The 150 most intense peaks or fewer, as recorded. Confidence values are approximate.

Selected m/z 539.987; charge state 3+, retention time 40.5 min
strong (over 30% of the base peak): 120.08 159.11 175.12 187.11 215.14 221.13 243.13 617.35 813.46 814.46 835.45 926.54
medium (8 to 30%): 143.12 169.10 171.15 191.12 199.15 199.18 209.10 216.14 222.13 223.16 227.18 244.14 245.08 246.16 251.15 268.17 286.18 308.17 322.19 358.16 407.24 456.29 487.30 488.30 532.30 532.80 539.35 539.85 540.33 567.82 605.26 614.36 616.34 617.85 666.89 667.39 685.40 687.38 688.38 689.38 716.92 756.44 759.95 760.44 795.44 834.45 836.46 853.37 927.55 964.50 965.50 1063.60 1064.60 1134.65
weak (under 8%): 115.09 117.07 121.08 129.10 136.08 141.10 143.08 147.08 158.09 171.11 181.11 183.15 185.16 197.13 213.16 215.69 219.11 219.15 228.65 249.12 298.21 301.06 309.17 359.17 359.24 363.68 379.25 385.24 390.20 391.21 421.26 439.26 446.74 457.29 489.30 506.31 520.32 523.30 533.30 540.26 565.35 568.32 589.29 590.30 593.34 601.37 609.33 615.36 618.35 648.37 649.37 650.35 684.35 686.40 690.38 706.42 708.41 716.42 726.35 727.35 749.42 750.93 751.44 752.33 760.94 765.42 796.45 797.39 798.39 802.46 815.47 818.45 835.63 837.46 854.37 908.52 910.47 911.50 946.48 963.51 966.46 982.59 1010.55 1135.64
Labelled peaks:
* 175.12 = y1
* 246.16 = y2
* 359.24 = y3
* 456.29 = y4
* 228.65 = y4²⁺
* 614.36 = y6
* 685.40 = y7
* 756.44 = y8
* 813.46 = y9
* 926.54 = y10
* 1063.60 = y11
* 532.30 = y11²⁺
* 1134.65 = y12
* 567.82 = y12²⁺
* 666.89 = y14²⁺
* 716.42 = y15²⁺
* 759.95 = y16²⁺
* 187.11 = b2
* 286.18 = b3
* 385.24 = b4
* 158.09 = y1-NH3
* 439.26 = y4-NH3
* 795.44 = y9-H2O
* 908.52 = y10-H2O
* 523.30 = y11-H2O²⁺
* 750.93 = y16-H2O²⁺
* 169.10 = b2-H2O
* 268.17 = b3-H2O
* 159.11 = a2
* 115.09 = int(AA-CO)
* 143.08 = int(AA)
* 143.12 = int(VA-CO)
* 171.11 = int(VA)
* 171.15 = int(VV-CO)
* 181.11 = int(AH-CO)
* 199.15 = int(VV)
* 209.10 = int(AH)
* 223.16 = int(HI-CO)
* 251.15 = int(HI)
* 298.21 = int(VVV)
* 308.17 = int(VAH)
* 322.19 = int(AHI)
* 407.24 = int(VVAH)
* 421.26 = int(VAHI)
* 309.17 = int(VAH)+i
* 532.80 = y11²⁺+i
* 533.30 = y11²⁺+2i
* 568.32 = y12²⁺+i
* 615.36 = y6+i
* 667.39 = y14²⁺+i
* 686.40 = y7+i
* 716.92 = y15²⁺+i
* 760.44 = y16²⁺+i
* 760.94 = y16²⁺+2i
* 814.46 = y9+i
* 815.47 = y9+2i
* 927.55 = y10+i
* 1064.60 = y11+i
Best hit: VSVVVAHIGAAGTPLAR (prob. 99%)
PTMs: none
Elemental formula: C72H124N22O20
Intensity explained: 46%
Bonds covered: 15 of 16
Protein match: Endopeptidase IV (Protease IV, signal peptide peptidase) (sppA, Q0RCG7)
Protein's organism: Frankia alni

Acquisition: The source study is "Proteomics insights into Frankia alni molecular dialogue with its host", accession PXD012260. Sample organism: Frankia alni ACN14a. Recorded for this sample: strain: ACN14a. The proteins had been digested by trypsin. Instrument | Q Exactive.